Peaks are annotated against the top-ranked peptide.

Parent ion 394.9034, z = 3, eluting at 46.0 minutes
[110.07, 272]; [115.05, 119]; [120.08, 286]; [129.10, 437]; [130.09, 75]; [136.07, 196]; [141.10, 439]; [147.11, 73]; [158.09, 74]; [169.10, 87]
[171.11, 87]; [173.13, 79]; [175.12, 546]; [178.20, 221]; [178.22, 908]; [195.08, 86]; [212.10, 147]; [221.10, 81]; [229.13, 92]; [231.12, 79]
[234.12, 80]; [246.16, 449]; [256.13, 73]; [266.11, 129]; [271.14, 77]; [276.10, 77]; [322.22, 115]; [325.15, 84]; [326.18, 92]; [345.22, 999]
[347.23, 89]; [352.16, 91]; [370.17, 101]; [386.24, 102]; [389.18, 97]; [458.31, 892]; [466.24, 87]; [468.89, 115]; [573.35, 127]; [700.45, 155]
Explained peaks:
y1 +R 175.12
y2 +A 246.16
y3 +V 345.22
y4 +I 458.31
y5 +K(+114.04) 700.45
b2 +NP 212.10
b4 +AS 370.17
y1-NH3 158.09
y2-NH3 229.13
b2-NH3 195.08
b3-NH3 266.11
b4-H2O 352.16
internal-PA-CO 141.10
internal-PA 169.10
internal-VA 171.11
internal-PAS 256.13
ID: NPASLK(+114.04)IVAR (99%)
Modified residues: a diglycine remnant of ubiquitin on K6
Formula: C51H91N17O15
Calculated monoisotopic mass: 1181.6881 Da
Matched intensity: 53%
Protein match: Ephrin type-B receptor 4 (EPHB4, P54760)
Residues: 880-889
Observed mass: 1181.688 Da
Order not fixed by the main ion series: N1-P2, A3-S4

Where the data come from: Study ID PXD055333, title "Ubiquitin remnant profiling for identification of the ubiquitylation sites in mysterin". Organism: Homo sapiens. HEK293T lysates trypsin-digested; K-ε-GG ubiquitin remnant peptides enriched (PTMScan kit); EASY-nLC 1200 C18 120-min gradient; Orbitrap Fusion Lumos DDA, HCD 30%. Conditions of this sample: strain: HEK293T; material: cells; genotype: mysterin RING finger mutant (H4014N) overexpression; extract: K-ε-GG ubiquitin remnant peptide enrichment. The digest was prepared with trypsin. Setup: Orbitrap Fusion Lumos, HCD.